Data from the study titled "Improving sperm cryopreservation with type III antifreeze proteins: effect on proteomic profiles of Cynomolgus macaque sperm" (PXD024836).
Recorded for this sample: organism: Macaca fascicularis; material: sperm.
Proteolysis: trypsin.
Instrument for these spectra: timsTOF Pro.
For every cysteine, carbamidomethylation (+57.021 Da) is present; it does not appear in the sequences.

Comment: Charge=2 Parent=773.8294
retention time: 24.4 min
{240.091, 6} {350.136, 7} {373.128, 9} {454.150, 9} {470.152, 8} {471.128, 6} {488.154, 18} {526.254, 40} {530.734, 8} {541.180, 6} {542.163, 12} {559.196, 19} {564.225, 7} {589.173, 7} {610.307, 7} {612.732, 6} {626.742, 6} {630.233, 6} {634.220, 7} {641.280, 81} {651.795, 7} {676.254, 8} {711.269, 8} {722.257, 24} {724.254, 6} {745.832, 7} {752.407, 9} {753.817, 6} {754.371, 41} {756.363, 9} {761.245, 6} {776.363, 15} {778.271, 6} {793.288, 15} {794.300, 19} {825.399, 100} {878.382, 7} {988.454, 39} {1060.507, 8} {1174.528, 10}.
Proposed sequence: DEQDAYAIN[Deamidated]SYTR
Chance of being right: 0.99
Also possible: none
Mods: deamidation on N9; Calculated monoisotopic mass: 1545.6583 Da; Intensity explained: 69%; Bonds covered: 8 of 12; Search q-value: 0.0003; Precursor neutral mass: 1545.644 Da; Order not shown by the fragments: D1-E2, S10-R13
Annotation:
825.399  y7
641.280  y5
754.371  y6
526.254  y4
988.454  y8
722.257  b6
559.196  b5
488.154  b4
793.288  b7
542.163  b5-17
1174.528  y10
373.128  b3
470.152  b4-18
651.795  y11(2+)
541.180  b5-18
471.128  b4-17